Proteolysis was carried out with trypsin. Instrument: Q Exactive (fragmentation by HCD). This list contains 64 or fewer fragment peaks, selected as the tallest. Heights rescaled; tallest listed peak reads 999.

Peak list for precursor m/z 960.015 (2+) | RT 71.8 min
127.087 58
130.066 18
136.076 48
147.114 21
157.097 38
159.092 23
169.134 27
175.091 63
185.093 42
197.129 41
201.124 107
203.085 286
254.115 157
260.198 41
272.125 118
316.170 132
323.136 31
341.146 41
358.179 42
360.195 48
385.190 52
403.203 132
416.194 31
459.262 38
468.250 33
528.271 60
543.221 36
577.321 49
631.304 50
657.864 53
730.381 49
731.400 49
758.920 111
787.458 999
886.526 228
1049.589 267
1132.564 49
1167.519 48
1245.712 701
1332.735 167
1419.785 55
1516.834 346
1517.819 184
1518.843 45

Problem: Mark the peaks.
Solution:
136.076,imm. Y
147.114,y1
157.097,internal SP-CO
169.134,internal PV-CO
175.091,a2
185.093,internal SP
197.129,internal PV
201.124,internal LS
203.085,b2
254.115,internal SPS-H2O
260.198,y2
272.125,internal SPS
316.170,b3
360.195,internal PVY
385.190,b4-H2O
403.203,b4
459.262,internal PVYV
468.250,internal PSSPV
528.271,internal PLTTD
577.321,y5
758.920,y14++
787.458,y7
886.526,y8
1049.589,y9
1132.564,b11
1245.712,y11
1332.735,y12
1419.785,y13
1516.834,y14

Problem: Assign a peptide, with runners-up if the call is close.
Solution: AMLSPSSPVYVPLTTDLK
Probability: 0.99

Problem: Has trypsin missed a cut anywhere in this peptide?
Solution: Count: 0.

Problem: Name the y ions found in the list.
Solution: y1, y2, y5, y7, y8, y9, y11, y12, y13 and y14.

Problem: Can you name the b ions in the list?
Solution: b2, b3, b4 and b11.

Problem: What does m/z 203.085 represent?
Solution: m/z 203.085 is due to b2, that is, the first 2 residues (AM), charge 1+.